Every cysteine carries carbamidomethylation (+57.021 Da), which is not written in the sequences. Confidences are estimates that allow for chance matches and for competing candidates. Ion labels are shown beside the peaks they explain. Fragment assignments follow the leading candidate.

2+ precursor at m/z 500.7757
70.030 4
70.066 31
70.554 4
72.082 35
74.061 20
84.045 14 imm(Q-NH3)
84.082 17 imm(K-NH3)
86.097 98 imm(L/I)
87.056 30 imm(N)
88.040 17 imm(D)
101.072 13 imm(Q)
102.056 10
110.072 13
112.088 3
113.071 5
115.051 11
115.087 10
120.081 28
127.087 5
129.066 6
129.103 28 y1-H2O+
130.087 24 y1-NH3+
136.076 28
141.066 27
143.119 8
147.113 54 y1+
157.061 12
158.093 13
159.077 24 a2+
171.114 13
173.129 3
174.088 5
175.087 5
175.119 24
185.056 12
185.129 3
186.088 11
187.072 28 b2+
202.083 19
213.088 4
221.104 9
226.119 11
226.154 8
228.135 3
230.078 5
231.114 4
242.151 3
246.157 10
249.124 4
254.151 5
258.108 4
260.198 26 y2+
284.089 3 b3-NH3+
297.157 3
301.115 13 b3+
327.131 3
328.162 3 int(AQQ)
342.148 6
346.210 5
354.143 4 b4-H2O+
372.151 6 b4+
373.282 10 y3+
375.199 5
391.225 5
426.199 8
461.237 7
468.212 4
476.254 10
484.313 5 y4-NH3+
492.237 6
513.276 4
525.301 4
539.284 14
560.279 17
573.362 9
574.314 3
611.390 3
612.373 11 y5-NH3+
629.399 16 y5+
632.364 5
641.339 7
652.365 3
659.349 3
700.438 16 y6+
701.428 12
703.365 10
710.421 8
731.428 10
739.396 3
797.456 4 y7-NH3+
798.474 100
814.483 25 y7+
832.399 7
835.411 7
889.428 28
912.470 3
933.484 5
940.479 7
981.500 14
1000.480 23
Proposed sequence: ADNAQQLLK
Posterior probability: 0.99
Formula: C42H73N13O15 | Mass error: +1.9 ppm | Intensity explained: 38% | From protein: UDP-N-acetylenolpyruvoylglucosamine reductase (murB, A0A7H8UCD7) | Residues: 23-31 | Observed mass: 999.537 Da

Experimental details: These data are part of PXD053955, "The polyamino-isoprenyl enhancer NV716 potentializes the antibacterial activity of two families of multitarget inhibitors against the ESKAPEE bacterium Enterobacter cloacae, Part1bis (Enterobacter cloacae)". Sample organism: Enterobacter cloacae. Conditions of this sample: strain: ATCC 23355; material: cell lysate; extract: streptavidin enrichment of click-labelled proteins. enzyme=trypsin. Measurements were performed with Q Exactive Plus as the instrument. Where isotope peaks gave a fragment's charge, it was converted to its singly charged m/z.